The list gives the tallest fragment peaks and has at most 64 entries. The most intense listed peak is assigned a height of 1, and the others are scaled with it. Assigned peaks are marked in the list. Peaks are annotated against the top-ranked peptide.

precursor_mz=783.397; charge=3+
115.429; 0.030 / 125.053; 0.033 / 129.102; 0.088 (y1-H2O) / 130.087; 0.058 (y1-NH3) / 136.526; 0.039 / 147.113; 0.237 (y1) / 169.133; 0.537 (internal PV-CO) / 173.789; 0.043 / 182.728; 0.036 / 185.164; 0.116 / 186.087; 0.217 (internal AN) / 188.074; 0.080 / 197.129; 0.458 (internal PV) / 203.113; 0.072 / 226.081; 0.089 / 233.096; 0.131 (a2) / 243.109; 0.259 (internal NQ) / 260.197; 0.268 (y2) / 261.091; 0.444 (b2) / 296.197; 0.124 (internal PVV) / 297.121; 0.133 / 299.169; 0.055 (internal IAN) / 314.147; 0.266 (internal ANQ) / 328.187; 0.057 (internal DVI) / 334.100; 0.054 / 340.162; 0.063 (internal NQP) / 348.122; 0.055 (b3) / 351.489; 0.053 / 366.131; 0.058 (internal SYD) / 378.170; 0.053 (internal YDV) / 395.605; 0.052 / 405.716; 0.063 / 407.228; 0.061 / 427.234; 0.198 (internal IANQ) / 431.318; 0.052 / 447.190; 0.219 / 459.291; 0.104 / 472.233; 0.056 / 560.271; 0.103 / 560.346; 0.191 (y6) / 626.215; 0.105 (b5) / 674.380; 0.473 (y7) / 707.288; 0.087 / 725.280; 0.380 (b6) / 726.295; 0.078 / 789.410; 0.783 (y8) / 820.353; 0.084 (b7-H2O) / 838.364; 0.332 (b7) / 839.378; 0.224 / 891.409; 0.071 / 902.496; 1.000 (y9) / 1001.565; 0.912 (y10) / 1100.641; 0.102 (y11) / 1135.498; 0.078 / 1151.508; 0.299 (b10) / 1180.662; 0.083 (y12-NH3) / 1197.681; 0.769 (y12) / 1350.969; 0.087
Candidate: MESYDVIANQPVVIDNGSGVIK
Certainty: 0.99
Elemental formula: C102H166N26O35S
Calculated monoisotopic mass: 2347.1730 Da
Share of listed intensity explained: 81%
Bonds covered: 14 of 21
Measured neutral mass: 2347.169 Da
Order taken from the database: M1-E2, Y4-D5, A8-Q10, G17-V20

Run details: Source species: Homo sapiens. The proteins had been digested by trypsin. Fragmentation by HCD.